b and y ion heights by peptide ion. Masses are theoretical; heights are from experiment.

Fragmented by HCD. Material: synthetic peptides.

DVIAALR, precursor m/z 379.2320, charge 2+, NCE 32
175.119|0.36 "y1+",215.103|0.22 "b2+",272.184|0.03 "y5++",288.203|0.05 "y2+",328.187|0.02 "b3+"
359.240|0.22 "y3+",430.277|0.78 "y4+",543.361|1.00 "y5+"

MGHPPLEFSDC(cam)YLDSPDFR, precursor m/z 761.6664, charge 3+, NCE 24
175.119|0.02 "y1+",267.637|0.02 "y4++",322.187|0.27 "y2+",326.128|0.05 "b3+",381.684|0.03 "b7++"
425.209|0.04 "y7++",455.218|0.03 "b8++",506.740|0.03 "y8++",534.267|0.30 "y4+",556.247|0.10 "b10++"
586.756|0.02 "y9++",621.299|0.44 "y5+",633.318|0.02 "b6+",636.263|0.21 "b11++",644.269|0.02 "y10++"
717.794|0.20 "b12++",736.326|1.00 "y6+",762.360|0.18 "b7+",774.336|0.06 "b13++",831.850|0.09 "b14++"
849.410|0.56 "y7+",875.366|0.06 "b15++",909.429|0.09 "b8+",979.435|0.04 "y16++",981.406|0.02 "b17++"
996.461|0.05 "b9+",1012.473|0.22 "y8+",1111.488|0.17 "b10+",1172.504|0.06 "y9+",1271.518|0.17 "b11+"
1287.531|0.04 "y10+",1374.563|0.02 "y11+",1434.582|0.11 "b12+"

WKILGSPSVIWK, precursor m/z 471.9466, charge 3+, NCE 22
147.113|0.03 "y1+",273.176|0.02 "y4++",315.182|0.03 "b2+",333.192|0.07 "y2+",343.205|0.07 "b6++"
365.218|1.00 "y6++",391.732|0.03 "b7++",408.734|0.06 "y7++",435.248|0.02 "b8++",446.276|0.13 "y3+"
541.350|0.04 "b4+",545.345|0.11 "y4+",598.371|0.05 "b5+",614.377|0.06 "y11++",632.377|0.21 "y5+"
685.403|0.24 "b6+",729.429|0.33 "y6+",816.461|0.01 "y7+",869.488|0.02 "b8+",873.483|0.03 "y8+"
968.556|0.02 "b9+"

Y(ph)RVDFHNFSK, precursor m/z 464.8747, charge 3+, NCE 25
147.113|0.12 "y1+",234.145|0.07 "y2+",307.620|0.01 "b4++",316.661|0.23 "y5++",381.213|0.06 "y3+"
390.195|0.98 "y6++",400.138|0.02 "b2+",447.709|0.01 "y7++",449.684|0.18 "b6++",495.256|0.28 "y4+"
497.243|0.01 "y8++",499.206|0.03 "b3+",506.705|0.33 "b7++",580.240|0.16 "b8++",614.233|1.00 "b4+"
623.756|0.21 "b9++",632.315|0.12 "y5+",761.302|0.23 "b5+",779.383|0.01 "y6+",898.361|0.05 "b6+"